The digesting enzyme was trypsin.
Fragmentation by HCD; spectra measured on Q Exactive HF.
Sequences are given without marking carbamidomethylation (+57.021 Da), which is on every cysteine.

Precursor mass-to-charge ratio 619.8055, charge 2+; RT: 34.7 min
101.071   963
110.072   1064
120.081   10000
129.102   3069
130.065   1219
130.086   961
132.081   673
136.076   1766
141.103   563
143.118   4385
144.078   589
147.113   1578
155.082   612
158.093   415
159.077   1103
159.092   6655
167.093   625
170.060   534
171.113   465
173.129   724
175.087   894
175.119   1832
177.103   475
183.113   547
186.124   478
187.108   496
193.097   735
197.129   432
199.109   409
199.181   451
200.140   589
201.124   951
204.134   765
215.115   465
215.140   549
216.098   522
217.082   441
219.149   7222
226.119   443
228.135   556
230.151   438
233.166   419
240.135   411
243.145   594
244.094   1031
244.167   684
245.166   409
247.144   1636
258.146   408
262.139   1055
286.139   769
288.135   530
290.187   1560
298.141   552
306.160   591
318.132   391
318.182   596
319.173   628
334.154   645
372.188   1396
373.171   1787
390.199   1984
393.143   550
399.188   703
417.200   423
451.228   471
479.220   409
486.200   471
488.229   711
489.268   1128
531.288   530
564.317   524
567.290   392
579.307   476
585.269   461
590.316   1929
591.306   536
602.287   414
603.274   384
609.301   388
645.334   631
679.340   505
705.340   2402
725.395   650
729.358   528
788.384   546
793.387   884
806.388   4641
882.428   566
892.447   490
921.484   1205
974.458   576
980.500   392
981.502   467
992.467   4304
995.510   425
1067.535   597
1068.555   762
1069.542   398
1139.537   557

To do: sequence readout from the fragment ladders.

The precursor is at m/z 619.8055, its charge is 2+, and its neutral mass is 1237.596 Da.

The y series is read from the C-terminus and starts from water plus a proton (19.018):
y1 147.113: +128.095 = K
y2 262.139: +115.026 = D
y3 390.199: +128.060 = Q
y4 489.268: +99.069 = V
y5 590.316: +101.048 = T
y6 705.340: +115.024 = D
y7 806.388: +101.048 = T
y8 992.467: +186.079 = W
y9 1139.537: +147.070 = F
The whole peptide (MH+) lies 99.07 above the last y ion, matching V

With a calculated mass of 1237.598 Da, VFWTDTVQDK is the matched peptide.

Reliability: very high
Marked peaks: 120.081 imm. F; 219.149 a2; 159.092 imm. W; 806.388 y7; 992.467 y8; 129.102 y1-H2O; 705.340 y6; 390.199 y3; 590.316 y5; 373.171 y3-NH3; 247.144 b2; 147.113 y1; 372.188 y3-H2O; 489.268 y4; 262.139 y2; 244.094 internal QD; 101.071 imm. Q; 130.086 y1-NH3; 201.124 internal TV; 173.129 internal TV-CO; 488.229 y8-NH3^2+; 334.154 internal FW; 306.160 internal FW-CO; 200.140 internal VQ-CO; 974.458 y8-H2O; 1139.537 y9; 228.135 internal VQ; 183.113 internal TV-H2O; 788.384 y7-H2O; 288.135 internal WT; 216.098 internal QD-CO; 217.082 internal TD; 417.200 internal TDTV; 318.132 internal TDT